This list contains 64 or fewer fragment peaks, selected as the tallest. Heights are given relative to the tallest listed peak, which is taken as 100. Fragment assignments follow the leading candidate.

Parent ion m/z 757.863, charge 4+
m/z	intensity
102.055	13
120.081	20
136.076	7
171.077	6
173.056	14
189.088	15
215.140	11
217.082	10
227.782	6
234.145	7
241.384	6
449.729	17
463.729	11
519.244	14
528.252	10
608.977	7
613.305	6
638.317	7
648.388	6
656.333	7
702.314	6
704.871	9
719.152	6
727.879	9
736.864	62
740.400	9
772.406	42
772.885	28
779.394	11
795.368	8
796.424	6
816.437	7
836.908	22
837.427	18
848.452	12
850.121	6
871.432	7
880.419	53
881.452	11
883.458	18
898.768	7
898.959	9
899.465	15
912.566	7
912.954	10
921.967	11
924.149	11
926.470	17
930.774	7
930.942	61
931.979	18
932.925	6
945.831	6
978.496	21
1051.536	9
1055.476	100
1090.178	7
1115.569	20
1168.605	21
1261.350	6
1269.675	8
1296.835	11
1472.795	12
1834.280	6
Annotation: imm. E at 102.055 | imm. F at 120.081 | imm. Y at 136.076 | int(TS-18) at 171.077 | b2 at 173.056 | int(TS) at 189.088 | int(IT) at 215.140 | int(SE) at 217.082 | y2 at 234.145 | b8^2 at 463.729 | b9-18^2 at 519.244 | b9^2 at 528.252 | y6-64 at 638.317 | y6 at 702.314 | y12-64^2 at 704.871 | y12^2 at 736.864 | y14^2 at 836.908 | y15-18^2 at 871.432 | y15^2 at 880.419 | y16^2 at 930.942 | y17-18^2 at 978.496 | b9 at 1055.476
Peptide candidates: {"GDSSIRYFEITSEAPFLHYLSM[+15.9949]FSSK": "90%"}
Molecular formula: C138H202N32O43S | Theoretical neutral mass: 3027.4324 Da | Organism: Homo sapiens | Precursor neutral mass: 3027.423 Da | Order taken from the database: G1-D2, S3-F8, E13-A14, P15-L20, S21-S24, S25-K26

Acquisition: The sample was prepared from Homo sapiens. Proteins were subjected to digestion with trypsin. Acquired with HCD fragmentation.